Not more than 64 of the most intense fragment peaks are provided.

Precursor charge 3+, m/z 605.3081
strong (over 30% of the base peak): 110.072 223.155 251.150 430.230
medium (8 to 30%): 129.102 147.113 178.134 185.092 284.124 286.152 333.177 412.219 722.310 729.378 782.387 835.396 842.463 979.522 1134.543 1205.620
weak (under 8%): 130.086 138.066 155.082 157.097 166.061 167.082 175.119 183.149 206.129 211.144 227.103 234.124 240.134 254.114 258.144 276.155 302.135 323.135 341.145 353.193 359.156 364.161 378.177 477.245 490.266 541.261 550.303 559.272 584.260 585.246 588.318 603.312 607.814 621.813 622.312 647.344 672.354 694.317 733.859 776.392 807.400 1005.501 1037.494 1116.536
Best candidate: HLPSSSPEHLGLEPGEK
How sure: firm, 99%
Modified residues: none
Molecular formula: C79H124N22O27
Calculated monoisotopic mass: 1812.9006 Da
Precursor error: +1.0 ppm
Order taken from the database: H1-L2, P7-E8
Annotated peaks:
147.113	y1+
276.155	y2+
333.177	y3+
430.230	y4+
559.272	y5+
672.354	y6+
729.378	y7+
842.463	y8+
979.522	y9+
490.266	y9++
1205.620	y11+
603.312	y11++
733.859	y14++
782.387	y15++
251.150	b2+
835.396	b8+
129.102	y1-H2O+
130.086	y1-NH3+
258.144	y2-H2O+
412.219	y4-H2O+
541.261	y5-H2O+
223.155	a2+
807.400	a8+
155.082	PG internal
157.097	PS-CO internal
167.082	PS-H2O internal
183.149	LP-CO internal
185.092	PS internal
211.144	LP internal
227.103	PE internal
284.124	EPG internal
359.156	PSSS internal
364.161	PEH internal
477.245	PEHL internal
110.072	imm H

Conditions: The biological source of the sample is Homo sapiens. Which fragmentation method? HCD.